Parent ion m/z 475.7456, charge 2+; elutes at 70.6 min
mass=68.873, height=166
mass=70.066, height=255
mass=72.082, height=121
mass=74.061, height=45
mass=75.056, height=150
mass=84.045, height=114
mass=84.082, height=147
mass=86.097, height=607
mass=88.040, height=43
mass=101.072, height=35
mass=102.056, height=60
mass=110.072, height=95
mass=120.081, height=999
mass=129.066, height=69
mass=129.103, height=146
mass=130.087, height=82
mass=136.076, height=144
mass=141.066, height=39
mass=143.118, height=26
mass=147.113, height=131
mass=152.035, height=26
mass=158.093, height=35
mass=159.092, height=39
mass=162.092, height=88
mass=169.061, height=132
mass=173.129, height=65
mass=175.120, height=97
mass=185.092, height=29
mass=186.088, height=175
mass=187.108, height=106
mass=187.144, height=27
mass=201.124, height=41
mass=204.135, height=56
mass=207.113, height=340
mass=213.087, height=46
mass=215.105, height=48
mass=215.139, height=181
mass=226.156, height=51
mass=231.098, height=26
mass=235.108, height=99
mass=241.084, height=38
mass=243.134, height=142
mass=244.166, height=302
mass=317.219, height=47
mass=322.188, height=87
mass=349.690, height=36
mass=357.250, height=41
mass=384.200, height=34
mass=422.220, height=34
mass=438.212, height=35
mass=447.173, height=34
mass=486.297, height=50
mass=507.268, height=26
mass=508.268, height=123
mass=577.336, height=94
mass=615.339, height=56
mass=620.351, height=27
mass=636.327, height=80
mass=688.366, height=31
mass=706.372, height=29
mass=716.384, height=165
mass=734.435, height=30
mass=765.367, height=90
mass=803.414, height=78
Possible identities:
- FSTEQ(+0.98)LPK | 0.99
Formula: C43H67N9O15; Calculated mass: 949.4757 Da; Share of listed intensity explained: 61%; Bond coverage: 7 of 7; Source protein: Transcription factor A, mitochondrial (Tfam, P40630); Location: 59-66; Species: Mus musculus; Neutral mass: 949.477 Da; Order taken from the database: none
Fragment matches:
y1+ 147.113
y2+ 244.166
y3+ 357.250
y4+ 486.297
y5+ 615.339
y6+ 716.384
y7+ 803.414
b2+ 235.108
y1-H2O+ 129.103
y1-NH3+ 130.087
y2-H2O+ 226.156
y6-H2O++ 349.690
a2+ 207.113
int(TE-H2O) 213.087
int(Q(+0.98)L-CO) 215.139
int(TE) 231.098
int(Q(+0.98)L) 243.134
int(STEQ(+0.98)) 447.173
P immonium 70.066
T immonium 74.061
E-H2O immonium 84.045
K-NH3 immonium 84.082
L/I immonium 86.097
E immonium 102.056
F immonium 120.081

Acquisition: The specimen is from Mus musculus. Proteins extracted in 4% SDS, acetone precipitated, reduced/alkylated, LysC/trypsin digested, SDB-RPS StageTip desalted; Easy nLC 1000 with 50 cm C18 column, 240 min gradient, Q Exactive Plus DDA top10 HCD; MaxQuant LFQ. Recorded for this sample: material: primary hepatocytes; genotype: liver-specific Cluh knockout. The proteins underwent trypsin digestion. Which fragmentation method? HCD.